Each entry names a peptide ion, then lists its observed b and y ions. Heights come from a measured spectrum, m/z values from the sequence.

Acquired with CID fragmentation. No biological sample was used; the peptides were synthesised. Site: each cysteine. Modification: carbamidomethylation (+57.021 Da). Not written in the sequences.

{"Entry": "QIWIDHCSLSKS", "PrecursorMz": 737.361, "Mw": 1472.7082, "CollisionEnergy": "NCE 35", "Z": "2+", "peakList": {"616.790": [100.0, "y10^2"], "818.383": [100.0, "y7"], "684.840": [83.3, "b11^2"], "933.409": [83.3, "y8"], "1232.573": [66.7, "y10"], "681.324": [50.0, "y6"], "1046.494": [50.0, "y9"], "321.177": [33.3, "y3"], "1153.546": [33.3, "b9"], "1240.578": [33.3, "b10"], "428.229": [16.7, "b3"], "521.293": [16.7, "y5"], "523.750": [16.7, "y9^2"], "656.340": [16.7, "b5"], "673.332": [16.7, "y11^2"]}}

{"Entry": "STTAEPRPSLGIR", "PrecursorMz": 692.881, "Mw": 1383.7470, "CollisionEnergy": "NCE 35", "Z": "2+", "peakList": {"448.277": [100.0, "y8^2"], "642.393": [24.0, "y6"], "1210.643": [12.0, "b12"], "743.368": [7.0, "b7"], "598.841": [4.0, "y11^2"], "548.317": [3.0, "y10^2"], "1097.559": [3.0, "b11"], "895.547": [2.0, "y8"], "1040.537": [2.0, "b10"], "345.224": [1.0, "y3"], "458.309": [1.0, "y4"], "512.799": [1.0, "y9^2"], "545.341": [1.0, "y5"], "649.365": [1.0, "y12^2"]}}

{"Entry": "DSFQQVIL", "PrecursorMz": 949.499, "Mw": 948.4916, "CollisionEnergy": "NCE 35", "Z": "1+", "peakList": {"818.404": [100.0, "b7"], "705.320": [66.0, "b6"], "606.252": [6.0, "b5"], "472.313": [2.0, "y4"], "478.193": [2.0, "b4"], "600.372": [2.0, "y5"]}}